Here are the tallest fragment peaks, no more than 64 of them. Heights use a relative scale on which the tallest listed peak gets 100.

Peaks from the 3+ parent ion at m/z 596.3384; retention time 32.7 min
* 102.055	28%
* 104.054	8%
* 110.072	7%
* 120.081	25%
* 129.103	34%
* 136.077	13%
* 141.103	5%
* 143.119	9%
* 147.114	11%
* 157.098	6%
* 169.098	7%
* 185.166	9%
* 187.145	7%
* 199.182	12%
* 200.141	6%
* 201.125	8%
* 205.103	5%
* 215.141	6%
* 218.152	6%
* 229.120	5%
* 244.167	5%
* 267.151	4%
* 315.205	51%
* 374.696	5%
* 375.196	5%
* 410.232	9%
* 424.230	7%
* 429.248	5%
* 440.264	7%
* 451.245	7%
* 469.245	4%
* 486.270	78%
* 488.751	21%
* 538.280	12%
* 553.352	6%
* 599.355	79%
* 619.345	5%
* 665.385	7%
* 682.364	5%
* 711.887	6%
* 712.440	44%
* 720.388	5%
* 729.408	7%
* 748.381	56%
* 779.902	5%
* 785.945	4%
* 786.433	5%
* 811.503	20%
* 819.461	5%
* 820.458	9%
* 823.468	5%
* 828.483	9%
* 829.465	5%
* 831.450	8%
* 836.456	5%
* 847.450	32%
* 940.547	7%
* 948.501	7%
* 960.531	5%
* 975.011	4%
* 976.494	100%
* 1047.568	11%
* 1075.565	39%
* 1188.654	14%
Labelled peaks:
mz,ion
102.055,imm E
120.081,imm F
129.103,y1-H2O
141.103,int PA-CO
147.114,y1
169.098,int PA
200.141,y2-H2O
201.125,y2-NH3
218.152,y2
229.120,int EV
267.151,a2
315.205,y3
374.696,b6++
424.230,b7++
429.248,y4
451.245,b3
469.245,y5-NH3
486.270,y5
488.751,b8++
538.280,b9++
599.355,y6
619.345,b5
712.440,y7
720.388,a6
748.381,b6
811.503,y8
819.461,a7
820.458,y15++
847.450,b7
940.547,y9
948.501,a8
976.494,b8
1047.568,a9
1075.565,b9
1188.654,b10
Call: FFRPAEVEVLLGNPAK (99%)
Chemical formula: C84H131N21O22
Calculated mass: 1785.9778 Da
Matched intensity: 80%
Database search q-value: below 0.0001
Protein match: GDP-mannose 4,6-dehydratase (gmd, A0A8S0WKS7)
Position in protein: 291-306
Organism: Acididesulfobacillus acetoxydans
Precursor neutral mass: 1785.993 Da
Order not shown by the fragments: F2-R3, P4-A5

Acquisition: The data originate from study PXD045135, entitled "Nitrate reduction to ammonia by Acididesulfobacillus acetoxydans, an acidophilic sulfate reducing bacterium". Organism(s): Acididesulfobacillus acetoxydans. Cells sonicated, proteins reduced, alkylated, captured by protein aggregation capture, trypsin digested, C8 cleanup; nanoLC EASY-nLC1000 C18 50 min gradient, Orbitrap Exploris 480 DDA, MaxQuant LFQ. Proteins were subjected to digestion with trypsin. Setup: Orbitrap Exploris 480, HCD.